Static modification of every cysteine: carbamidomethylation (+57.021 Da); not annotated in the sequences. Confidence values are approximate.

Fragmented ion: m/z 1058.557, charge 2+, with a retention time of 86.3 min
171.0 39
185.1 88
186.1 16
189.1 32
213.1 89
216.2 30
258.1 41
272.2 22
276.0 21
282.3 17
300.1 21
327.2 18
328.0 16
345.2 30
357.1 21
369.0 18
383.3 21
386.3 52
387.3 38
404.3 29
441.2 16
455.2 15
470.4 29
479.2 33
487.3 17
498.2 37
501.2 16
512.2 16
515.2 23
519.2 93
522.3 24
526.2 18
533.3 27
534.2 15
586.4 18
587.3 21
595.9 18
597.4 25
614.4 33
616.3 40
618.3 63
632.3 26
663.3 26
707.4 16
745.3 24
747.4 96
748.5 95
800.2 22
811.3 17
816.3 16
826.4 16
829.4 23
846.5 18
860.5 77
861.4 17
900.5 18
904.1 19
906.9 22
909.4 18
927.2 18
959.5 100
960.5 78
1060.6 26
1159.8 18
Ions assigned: 185.1: a2, 213.1: b2, 272.2: a3, 276.0: y2, 300.1: b3, 404.3: y3, 501.2: y4-H2O, 519.2: y4, 616.3: b6, 618.3: y5, 745.3: b7, 747.4: y6, 816.3: a8, 826.4: b8-H2O, 860.5: y7, 861.4: y7+i, 959.5: y8 or b9
Plausible peptides:
* IVSTSQEVDVVVLEVDQEK - near certain
Elemental formula: C91H154N22O35 | Theoretical neutral mass: 2115.0947 Da | Bonds covered: 10 of 18 | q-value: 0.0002 | Protein match: 30S ribosomal protein S1 (rpsA, A0A147J5T8) | Position in protein: 328-346 | Precursor neutral mass: 2115.099 Da | Residues the ladder does not order: I1-V2, T4-Q6, V8-V12, E18-K19

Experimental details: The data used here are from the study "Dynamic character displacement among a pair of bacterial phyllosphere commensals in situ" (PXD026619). The study covers Rhizobium sp. Leaf68 and Sphingomonas sp. Leaf257. Two leaf commensal bacteria, Sphingomonas Leaf257 and Rhizobium Leaf68, were recovered from Arabidopsis phyllosphere after mono- or co-colonization and their proteomes compared. Growth on agar served as a reference to in planta conditions. The aim was to test whether co-occurrence shifts proteome allocation. Protein cleavage by trypsin. Fragmentation was carried out by HCD, with Orbitrap Fusion as the instrument. The fragment scans are low resolution (about ±0.5 m/z).